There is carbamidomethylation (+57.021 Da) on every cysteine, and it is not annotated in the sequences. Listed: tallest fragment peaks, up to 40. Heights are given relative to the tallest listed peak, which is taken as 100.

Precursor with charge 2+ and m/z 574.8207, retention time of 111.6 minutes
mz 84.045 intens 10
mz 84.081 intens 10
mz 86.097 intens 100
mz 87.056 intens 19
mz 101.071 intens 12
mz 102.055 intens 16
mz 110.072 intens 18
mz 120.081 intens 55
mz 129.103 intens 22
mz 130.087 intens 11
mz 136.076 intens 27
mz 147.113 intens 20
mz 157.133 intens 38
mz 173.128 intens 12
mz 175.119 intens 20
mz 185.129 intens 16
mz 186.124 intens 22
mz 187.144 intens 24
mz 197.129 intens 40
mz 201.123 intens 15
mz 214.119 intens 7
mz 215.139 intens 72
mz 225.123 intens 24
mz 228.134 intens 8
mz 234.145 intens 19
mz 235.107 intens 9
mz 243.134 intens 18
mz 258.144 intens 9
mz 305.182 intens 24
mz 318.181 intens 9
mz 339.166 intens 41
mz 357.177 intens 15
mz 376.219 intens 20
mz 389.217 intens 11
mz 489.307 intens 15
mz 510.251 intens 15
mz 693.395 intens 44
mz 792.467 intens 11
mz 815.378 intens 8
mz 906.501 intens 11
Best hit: ELNVGFLAASK
Probability: 99%
Modifications: none
Elemental formula: C52H85N13O16
Precursor error: +2.7 ppm
Matched intensity: 77%
Backbone bonds with an ion: 8 of 10
From protein: Putative choline-phosphate cytidylyltransferase (pcyt-1, P49583)
Stretches of unproven order: E1-L2, G5-F6
Ions assigned:
mz 84.045 intens 10 immonium E-H2O
mz 84.081 intens 10 immonium K-NH3
mz 86.097 intens 100 immonium L/I
mz 87.056 intens 19 immonium N
mz 101.071 intens 12 none
mz 102.055 intens 16 a1
mz 110.072 intens 18 none
mz 120.081 intens 55 immonium F
mz 129.103 intens 22 y1-H2O
mz 130.087 intens 11 y1-NH3
mz 136.076 intens 27 none
mz 147.113 intens 20 y1
mz 157.133 intens 38 internal LA-CO
mz 173.128 intens 12 none
mz 175.119 intens 20 none
mz 185.129 intens 16 internal LA
mz 186.124 intens 22 internal NV-CO
mz 187.144 intens 24 none
mz 197.129 intens 40 none
mz 201.123 intens 15 none
mz 214.119 intens 7 internal NV
mz 215.139 intens 72 a2
mz 225.123 intens 24 b2-H2O
mz 228.134 intens 8 internal LN
mz 234.145 intens 19 y2
mz 235.107 intens 9 none
mz 243.134 intens 18 b2
mz 258.144 intens 9 none
mz 305.182 intens 24 y3
mz 318.181 intens 9 internal GFL
mz 339.166 intens 41 b3-H2O
mz 357.177 intens 15 b3
mz 376.219 intens 20 y4
mz 389.217 intens 11 internal GFLA
mz 489.307 intens 15 y5
mz 510.251 intens 15 none
mz 693.395 intens 44 y7
mz 792.467 intens 11 y8
mz 815.378 intens 8 none
mz 906.501 intens 11 y9

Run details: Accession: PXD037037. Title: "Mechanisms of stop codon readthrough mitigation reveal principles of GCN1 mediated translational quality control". The study's record names Caenorhabditis elegans and Homo sapiens. Digestion enzyme: trypsin. Run on Q Exactive HF, fragmented with HCD.